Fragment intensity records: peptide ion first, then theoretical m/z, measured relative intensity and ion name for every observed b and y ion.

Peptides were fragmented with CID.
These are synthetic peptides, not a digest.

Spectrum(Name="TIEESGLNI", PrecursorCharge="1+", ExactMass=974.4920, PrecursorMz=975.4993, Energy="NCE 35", mass=[344.182,359.229,416.250,473.224,503.282,560.256,617.278,632.325,730.362,761.368,844.405,874.452], ab=[2.9,3.9,2.3,8.8,21.4,13.1,22.2,25.0,100.0,44.9,81.4,0.7], ion=["b3+","y3+","y4+","b4+","y5+","b5+","b6+","y6+","b7+","y7+","b8+","y8+"])

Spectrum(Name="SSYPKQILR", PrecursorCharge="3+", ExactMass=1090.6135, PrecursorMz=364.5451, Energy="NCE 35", mass=[144.605,175.071,175.119,201.147,265.176,282.145,288.203,329.224,338.135,377.750,401.287,435.187,459.258,459.282,502.798,529.346,563.282,657.441,691.341,754.493,804.425], ab=[0.3,19.1,19.1,3.5,3.1,1.2,11.8,5.6,3.0,40.9,8.2,2.2,100.0,100.0,23.3,3.2,2.2,0.3,1.7,0.2,0.3], ion=["y2++","b2+","y1+","y3++","y4++","b5++","y2+","y5++","b3+","y6++","y3+","b4+","b8++","y7++","y8++","y4+","b5+","y5+","b6+","y6+","b7+"])

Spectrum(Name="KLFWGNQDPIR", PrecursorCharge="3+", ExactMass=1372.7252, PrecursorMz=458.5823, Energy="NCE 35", mass=[175.119,193.132,195.131,242.186,250.645,288.171,288.203,314.674,316.681,371.696,373.703,385.256,389.255,400.206,437.732,493.246,495.246,500.283,543.772,566.780,575.334,600.314,623.322,628.341,632.355,742.384,746.398,799.406,874.457,989.484,1132.553], ab=[5.2,14.7,0.6,10.0,5.4,6.7,6.7,14.9,1.4,7.0,10.6,100.0,23.4,16.3,54.9,21.5,56.8,44.1,1.3,9.5,19.1,2.0,3.8,7.8,5.1,1.6,11.3,0.4,1.5,3.1,0.1], ion=["y1+","y3++","b3++","b2+","y4++","b4++","y2+","y5++","b5++","y6++","b6++","y3+","b3+","y7++","b7++","y8++","b8++","y4+","b9++","y9++","b4+","b10++","y10++","y5+","b5+","y6+","b6+","y7+","b7+","b8+","y9+"])

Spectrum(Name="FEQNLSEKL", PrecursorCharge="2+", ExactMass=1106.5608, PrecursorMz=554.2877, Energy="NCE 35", mass=[260.197,277.118,295.181,389.239,405.177,416.232,476.271,480.753,488.740,519.220,589.356,632.304,703.398,719.336,831.457,848.378,960.500,976.473], ab=[19.4,38.8,1.0,13.6,17.8,8.6,67.5,18.2,21.8,12.4,13.1,47.1,41.2,7.6,100.0,23.0,5.7,13.6], ion=["y2+","b2+","y5++","y3+","b3+","y7++","y4+","y8++","b8++","b4+","y5+","b5+","y6+","b6+","y7+","b7+","y8+","b8+"])

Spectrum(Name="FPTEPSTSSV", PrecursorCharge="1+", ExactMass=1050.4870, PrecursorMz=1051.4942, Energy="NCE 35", mass=[292.150,346.176,393.198,475.219,480.230,572.271,577.283,659.304,706.325,760.351,807.373,847.383,904.426,934.415], ab=[0.1,0.8,1.3,9.3,1.7,1.7,100.0,5.8,7.6,9.6,2.8,9.4,11.4,9.0], ion=["y3+","b3+","y4+","b4+","y5+","b5+","y6+","b6+","y7+","b7+","y8+","b8+","y9+","b9+"])

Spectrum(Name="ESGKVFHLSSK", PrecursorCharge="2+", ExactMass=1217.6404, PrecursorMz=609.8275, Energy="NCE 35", mass=[217.082,234.145,251.137,274.103,286.164,321.177,393.201,402.198,409.232,434.261,449.743,473.279,493.259,501.790,536.775,545.306,571.320,648.335,718.388,785.394,817.457,898.478,945.552,985.510,1002.573,1072.542,1089.605], ab=[2.0,10.1,2.0,1.1,2.0,31.6,1.6,8.1,1.5,26.9,4.6,16.5,36.0,65.9,26.0,100.0,43.9,9.7,95.9,14.0,73.2,22.6,4.0,21.6,11.5,20.5,2.6], ion=["b2+","y2+","b5++","b3+","y5++","y3+","b7++","b4+","y7++","y4+","b8++","y8++","b9++","y9++","b10++","y10++","y5+","b6+","y6+","b7+","y7+","b8+","y8+","b9+","y9+","b10+","y10+"])

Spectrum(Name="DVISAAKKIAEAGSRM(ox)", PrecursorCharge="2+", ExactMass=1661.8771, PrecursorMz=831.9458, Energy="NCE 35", mass=[322.154,328.187,407.245,409.186,415.219,425.708,463.787,466.208,486.256,489.755,499.306,537.245,553.803,557.293,589.322,599.346,624.840,666.288,668.356,671.372,685.388,724.898,737.325,749.423,774.432,813.483,850.409,926.567,978.504,997.604,1106.599,1126.647,1177.636,1197.684,1248.673,1254.705,1335.705,1341.737,1448.789,1497.838,1547.857], ab=[1.0,5.9,1.6,3.6,3.3,3.5,2.2,12.4,9.8,2.3,0.1,40.3,4.3,27.3,6.9,4.8,9.2,28.1,28.1,3.8,8.8,20.9,68.7,52.7,56.3,63.1,69.2,38.7,100.0,23.7,38.6,44.8,27.3,16.9,7.9,7.8,10.1,2.9,1.5,1.9,0.2], ion=["y2+","b3+","b8++","y3+","b4+","y8++","b9++","y4+","b5+","y9++","b10++","y5+","y10++","b6+","y11++","b12++","y12++","y6+","y13++","b14++","b7+","y14++","y7+","b15++","y15++","b8+","y8+","b9+","y9+","b10+","y10+","b11+","y11+","b12+","y12+","b13+","y13+","b14+","y14+","b15+","y15+"])

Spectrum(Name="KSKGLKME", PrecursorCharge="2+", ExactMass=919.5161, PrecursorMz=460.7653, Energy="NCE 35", mass=[148.060,201.129,216.134,260.644,279.101,289.154,321.719,344.229,353.202,387.239,396.718,401.251,407.196,514.335,520.280,577.301,642.430,705.396,773.470,792.428], ab=[13.5,0.9,9.8,0.6,28.0,2.1,4.8,10.6,4.8,68.1,35.0,4.0,15.0,14.1,4.1,35.0,47.5,30.9,16.4,100.0], ion=["y1+","b4++","b2+","y4++","y2+","y5++","b6++","b3+","y6++","b7++","y7++","b4+","y3+","b5+","y4+","y5+","b6+","y6+","b7+","y7+"])

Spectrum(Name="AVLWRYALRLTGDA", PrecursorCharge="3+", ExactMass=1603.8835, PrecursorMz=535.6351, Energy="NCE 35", mass=[171.113,205.082,262.103,284.197,313.692,363.151,373.214,395.224,430.742,470.276,476.235,487.285,565.335,568.315,621.877,626.377,632.336,661.354,672.401,700.912,717.896,745.420,758.425,767.430,789.441,816.457,860.478,973.562,979.521], ab=[3.5,0.7,1.9,1.7,0.6,0.9,1.7,1.1,3.0,4.8,1.8,2.7,2.3,2.5,5.0,0.7,1.9,19.2,24.8,3.6,100.0,3.9,38.8,1.9,0.3,0.6,0.4,0.2,0.4], ion=["b2+","y2+","y3+","b3+","b5++","y4+","y7++","b6++","b7++","b4+","y5+","b8++","b9++","y10++","b10++","b5+","y6+","y11++","b11++","b12++","y12++","y7+","b13++","y13++","b6+","y8+","b7+","b8+","y9+"])

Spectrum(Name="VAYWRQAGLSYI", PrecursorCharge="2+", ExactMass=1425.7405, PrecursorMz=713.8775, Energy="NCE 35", mass=[295.165,334.176,382.197,402.711,438.230,454.253,466.741,495.281,520.255,523.283,547.293,552.303,566.799,623.340,628.825,648.330,664.343,676.357,751.398,804.415,875.452,907.500,932.474,1045.558,1093.579,1132.590,1256.642,1295.653,1327.679], ab=[26.9,3.8,25.7,0.3,0.8,2.0,0.9,6.1,5.1,8.4,3.9,15.5,16.9,9.4,47.9,55.4,3.9,12.1,6.1,13.6,49.1,15.9,14.2,100.0,12.6,50.6,5.8,3.4,0.6], ion=["y2+","b3+","y3+","b6++","b7++","y8++","b8++","y4+","b4+","b9++","y9++","y5+","b10++","y6+","y10++","b11++","y11++","b5+","y7+","b6+","b7+","y8+","b8+","b9+","y9+","b10+","y10+","b11+","y11+"])

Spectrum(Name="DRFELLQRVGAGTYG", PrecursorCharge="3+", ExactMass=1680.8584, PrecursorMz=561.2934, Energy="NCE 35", mass=[210.106,239.103,272.135,331.169,340.150,387.711,397.172,419.204,451.740,454.733,468.209,511.275,525.230,548.246,579.325,607.836,624.299,632.338,643.354,661.330,671.865,722.389,774.414,780.400,803.920,902.473,908.458,1021.543], ab=[0.1,9.3,0.2,0.5,1.0,2.9,2.7,0.2,2.2,1.8,2.9,0.8,8.3,1.0,12.9,4.7,2.8,0.3,18.5,3.0,7.8,100.0,1.2,1.7,8.6,0.3,1.9,0.1], ion=["b3++","y2+","b2+","b5++","y3+","b6++","y4+","b3+","b7++","y9++","y5+","y10++","y6+","b4+","b9++","b10++","y7+","y12++","b11++","b5+","b12++","b13++","b6+","y8+","b14++","b7+","y9+","y10+"])

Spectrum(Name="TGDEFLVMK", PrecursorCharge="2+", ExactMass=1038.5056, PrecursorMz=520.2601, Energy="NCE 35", mass=[147.113,159.076,274.103,278.153,319.191,377.222,383.712,403.146,441.225,469.736,490.306,550.214,637.374,663.298,762.367,766.417,881.444,893.407,938.465], ab=[1.2,11.7,29.3,49.9,0.1,43.8,0.3,24.9,6.5,2.0,34.5,9.9,76.1,21.4,35.6,57.2,100.0,19.9,30.5], ion=["y1+","b2+","b3+","y2+","y5++","y3+","y6++","b4+","y7++","y8++","y4+","b5+","y5+","b6+","b7+","y6+","y7+","b8+","y8+"])